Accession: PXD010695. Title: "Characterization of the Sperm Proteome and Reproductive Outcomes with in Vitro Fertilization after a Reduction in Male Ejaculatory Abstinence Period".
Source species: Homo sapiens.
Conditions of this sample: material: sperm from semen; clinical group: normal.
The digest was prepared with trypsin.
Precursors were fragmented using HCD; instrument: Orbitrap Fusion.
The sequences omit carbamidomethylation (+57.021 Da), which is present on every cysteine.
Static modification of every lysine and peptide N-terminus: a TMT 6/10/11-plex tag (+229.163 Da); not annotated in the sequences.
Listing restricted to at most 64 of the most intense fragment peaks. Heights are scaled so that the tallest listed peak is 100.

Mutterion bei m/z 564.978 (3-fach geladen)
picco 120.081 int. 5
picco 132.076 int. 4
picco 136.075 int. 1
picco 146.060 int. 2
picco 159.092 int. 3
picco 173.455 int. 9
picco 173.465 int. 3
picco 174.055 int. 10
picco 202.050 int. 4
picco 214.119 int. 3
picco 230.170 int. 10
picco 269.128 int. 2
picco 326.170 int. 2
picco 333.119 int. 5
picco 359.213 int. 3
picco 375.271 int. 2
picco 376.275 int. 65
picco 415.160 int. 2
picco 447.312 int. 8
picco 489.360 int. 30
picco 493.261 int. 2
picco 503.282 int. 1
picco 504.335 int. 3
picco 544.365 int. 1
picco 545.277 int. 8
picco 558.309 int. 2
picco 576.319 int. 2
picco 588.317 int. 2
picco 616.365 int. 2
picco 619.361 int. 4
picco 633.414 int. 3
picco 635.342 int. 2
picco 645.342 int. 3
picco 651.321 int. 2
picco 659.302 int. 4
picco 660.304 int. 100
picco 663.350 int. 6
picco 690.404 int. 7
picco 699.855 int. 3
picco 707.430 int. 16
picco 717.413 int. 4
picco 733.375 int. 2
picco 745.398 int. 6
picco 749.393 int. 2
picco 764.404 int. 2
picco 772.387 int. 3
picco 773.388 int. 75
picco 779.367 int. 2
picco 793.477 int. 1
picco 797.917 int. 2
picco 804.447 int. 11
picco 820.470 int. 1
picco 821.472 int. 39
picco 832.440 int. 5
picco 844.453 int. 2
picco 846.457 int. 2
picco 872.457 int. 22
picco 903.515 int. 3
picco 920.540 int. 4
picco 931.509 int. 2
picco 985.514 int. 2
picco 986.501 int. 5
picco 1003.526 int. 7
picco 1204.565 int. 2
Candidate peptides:
1. EADDIVNW[+31.9898]LK, probability 90%
Modifications: dioxidation on W8 | Backbone bonds with an ion: 8 of 9 | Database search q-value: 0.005 | Organism: Homo sapiens | Residues whose order the peaks leave open: A2-D3
Marked peaks:
picco 120.081 int. 5 unassigned
picco 132.076 int. 4 unassigned
picco 136.075 int. 1 unassigned
picco 146.060 int. 2 unassigned
picco 159.092 int. 3 W immonium
picco 173.455 int. 9 unassigned
picco 173.465 int. 3 unassigned
picco 174.055 int. 10 unassigned
picco 202.050 int. 4 unassigned
picco 214.119 int. 3 internal VN
picco 230.170 int. 10 cleaved tag
picco 269.128 int. 2 unassigned
picco 326.170 int. 2 unassigned
picco 333.119 int. 5 internal NW[+31.9898]
picco 359.213 int. 3 b1
picco 375.271 int. 2 unassigned
picco 376.275 int. 65 y1
picco 415.160 int. 2 unassigned
picco 447.312 int. 8 unassigned
picco 489.360 int. 30 y2
picco 493.261 int. 2 unassigned
picco 503.282 int. 1 unassigned
picco 504.335 int. 3 unassigned
picco 544.365 int. 1 unassigned
picco 545.277 int. 8 b3
picco 558.309 int. 2 unassigned
picco 576.319 int. 2 unassigned
picco 588.317 int. 2 unassigned
picco 616.365 int. 2 unassigned
picco 619.361 int. 4 unassigned
picco 633.414 int. 3 unassigned
picco 635.342 int. 2 unassigned
picco 645.342 int. 3 unassigned
picco 651.321 int. 2 unassigned
picco 659.302 int. 4 unassigned
picco 660.304 int. 100 b4
picco 663.350 int. 6 unassigned
picco 690.404 int. 7 y3-NH3
picco 699.855 int. 3 unassigned
picco 707.430 int. 16 y3
picco 717.413 int. 4 unassigned
picco 733.375 int. 2 unassigned
picco 745.398 int. 6 a5
picco 749.393 int. 2 unassigned
picco 764.404 int. 2 unassigned
picco 772.387 int. 3 unassigned
picco 773.388 int. 75 b5
picco 779.367 int. 2 unassigned
picco 793.477 int. 1 unassigned
picco 797.917 int. 2 unassigned
picco 804.447 int. 11 y4-NH3
picco 820.470 int. 1 unassigned
picco 821.472 int. 39 y4
picco 832.440 int. 5 unassigned
picco 844.453 int. 2 unassigned
picco 846.457 int. 2 unassigned
picco 872.457 int. 22 b6
picco 903.515 int. 3 y5-NH3
picco 920.540 int. 4 y5
picco 931.509 int. 2 unassigned
picco 985.514 int. 2 unassigned
picco 986.501 int. 5 b7
picco 1003.526 int. 7 unassigned
picco 1204.565 int. 2 b8